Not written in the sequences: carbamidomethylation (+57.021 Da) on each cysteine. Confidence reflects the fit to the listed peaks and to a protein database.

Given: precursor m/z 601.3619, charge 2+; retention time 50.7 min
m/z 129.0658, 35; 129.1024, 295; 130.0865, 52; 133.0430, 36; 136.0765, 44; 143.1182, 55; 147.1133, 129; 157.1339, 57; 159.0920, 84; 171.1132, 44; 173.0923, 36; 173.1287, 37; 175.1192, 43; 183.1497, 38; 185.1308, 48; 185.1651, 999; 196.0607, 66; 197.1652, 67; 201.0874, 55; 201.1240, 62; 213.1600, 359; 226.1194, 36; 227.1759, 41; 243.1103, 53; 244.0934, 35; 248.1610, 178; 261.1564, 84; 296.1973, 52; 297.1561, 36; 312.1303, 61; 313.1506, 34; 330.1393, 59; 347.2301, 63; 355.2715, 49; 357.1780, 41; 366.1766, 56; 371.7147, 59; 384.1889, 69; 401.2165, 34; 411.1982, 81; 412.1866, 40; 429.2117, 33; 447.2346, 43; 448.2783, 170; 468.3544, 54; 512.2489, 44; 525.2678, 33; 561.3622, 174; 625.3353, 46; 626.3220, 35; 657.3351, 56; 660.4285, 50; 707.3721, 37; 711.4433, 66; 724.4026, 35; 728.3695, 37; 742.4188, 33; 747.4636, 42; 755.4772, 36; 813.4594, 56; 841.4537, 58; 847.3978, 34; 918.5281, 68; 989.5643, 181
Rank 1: IVAGNSVLTVTK
Posterior probability: 0.99
Alternatives: none found
Theoretical neutral mass: 1200.7078 Da | Backbone bonds with an ion: 9 of 11 | Precursor neutral mass: 1200.709 Da | Residues the ladder does not order: I1-V2, G4-N5
Ion assignments: 129.0658 -> int. AG; 129.1024 -> y1-H2O; 130.0865 -> y1-NH3; 143.1182 -> int. VA-CO; 147.1133 -> y1; 171.1132 -> int. VA; 173.1287 -> int. TV-CO; 185.1651 -> a2; 201.1240 -> int. TV; 213.1600 -> b2; 243.1103 -> int. AGN; 248.1610 -> y2; 330.1393 -> int. AGNS; 347.2301 -> y3; 448.2783 -> y4; 525.2678 -> b6-NH3; 561.3622 -> y5; 660.4285 -> y6; 747.4636 -> y7; 918.5281 -> y9; 989.5643 -> y10

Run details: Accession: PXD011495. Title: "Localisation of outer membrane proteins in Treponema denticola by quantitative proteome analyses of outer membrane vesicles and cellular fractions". Species of origin: Treponema denticola ATCC 35405. The sample: strain: ATCC 35405. The proteins underwent trypsin digestion. Note that the data were acquired on Q Exactive with HCD fragmentation.